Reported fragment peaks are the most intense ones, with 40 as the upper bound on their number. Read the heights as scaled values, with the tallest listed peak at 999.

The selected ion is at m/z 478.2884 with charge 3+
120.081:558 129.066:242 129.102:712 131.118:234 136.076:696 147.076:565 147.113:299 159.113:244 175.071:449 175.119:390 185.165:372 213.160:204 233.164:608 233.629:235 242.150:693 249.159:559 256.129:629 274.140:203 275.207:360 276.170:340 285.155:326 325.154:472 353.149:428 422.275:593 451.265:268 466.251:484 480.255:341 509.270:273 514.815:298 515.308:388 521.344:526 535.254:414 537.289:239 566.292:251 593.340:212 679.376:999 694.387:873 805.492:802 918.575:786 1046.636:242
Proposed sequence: SSVLQLGNIVFKK
Confidence: confident
Mods: none; Chemical formula: C66H113N17O18; Calculated monoisotopic mass: 1431.8449 Da; Error: -1.1 ppm; Matched intensity: 42%; Backbone bonds with an ion: 9 of 12; Taxon: Homo sapiens; Order taken from the database: G7-I9
What each peak is:
y1 +K 147.113
y2 +K 275.207
y3 +F 422.275
y4 +V 521.344
y7 +GNI 805.492
y8 +L 918.575
y9 +Q 1046.636
b2 +SS 175.071
b3 +V 274.140
y1-H2O 129.102
y9-NH3^2 515.308
b3-H2O 256.129
a2 147.076
int. LGN 285.155
imm F 120.081

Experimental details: Material from Homo sapiens was analysed. Experimental condition: clinical group: histologically normal; time: adult; material: urinary bladder; extract: SDS-PAGE gel protein fractionation; method: gel fractionation, LTQ Orbitrap Elite; fraction: 22. How were the ions fragmented? By HCD.